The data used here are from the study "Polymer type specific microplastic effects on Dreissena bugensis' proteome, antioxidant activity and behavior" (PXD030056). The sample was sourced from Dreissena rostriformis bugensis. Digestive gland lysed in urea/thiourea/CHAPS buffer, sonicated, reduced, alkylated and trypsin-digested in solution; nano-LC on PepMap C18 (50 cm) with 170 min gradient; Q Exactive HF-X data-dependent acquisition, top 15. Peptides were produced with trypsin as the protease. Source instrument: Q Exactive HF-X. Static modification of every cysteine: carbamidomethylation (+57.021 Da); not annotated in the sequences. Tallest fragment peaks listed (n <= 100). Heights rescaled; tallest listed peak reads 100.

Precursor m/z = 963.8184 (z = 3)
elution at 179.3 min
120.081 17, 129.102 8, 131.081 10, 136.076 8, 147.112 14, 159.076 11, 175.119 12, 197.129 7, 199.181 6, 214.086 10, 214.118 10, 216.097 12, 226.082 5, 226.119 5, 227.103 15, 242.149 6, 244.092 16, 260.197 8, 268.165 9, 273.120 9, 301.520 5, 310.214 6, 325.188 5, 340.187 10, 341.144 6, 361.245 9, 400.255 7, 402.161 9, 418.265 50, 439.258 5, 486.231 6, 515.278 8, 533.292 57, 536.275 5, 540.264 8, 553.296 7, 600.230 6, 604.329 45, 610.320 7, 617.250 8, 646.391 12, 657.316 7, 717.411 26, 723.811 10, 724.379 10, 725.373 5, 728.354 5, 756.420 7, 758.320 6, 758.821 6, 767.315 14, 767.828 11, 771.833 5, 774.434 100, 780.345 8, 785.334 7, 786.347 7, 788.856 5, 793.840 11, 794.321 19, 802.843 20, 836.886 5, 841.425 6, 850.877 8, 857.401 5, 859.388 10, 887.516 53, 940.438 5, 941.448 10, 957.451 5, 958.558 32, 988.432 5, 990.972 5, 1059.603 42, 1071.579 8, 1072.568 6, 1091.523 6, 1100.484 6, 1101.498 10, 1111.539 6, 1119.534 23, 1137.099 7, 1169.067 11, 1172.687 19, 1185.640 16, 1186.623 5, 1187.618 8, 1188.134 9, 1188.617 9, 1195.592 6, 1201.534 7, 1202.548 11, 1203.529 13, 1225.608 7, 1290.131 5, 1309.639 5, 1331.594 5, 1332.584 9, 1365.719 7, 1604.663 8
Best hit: no peptide assigned
Observed mass: 2888.433 Da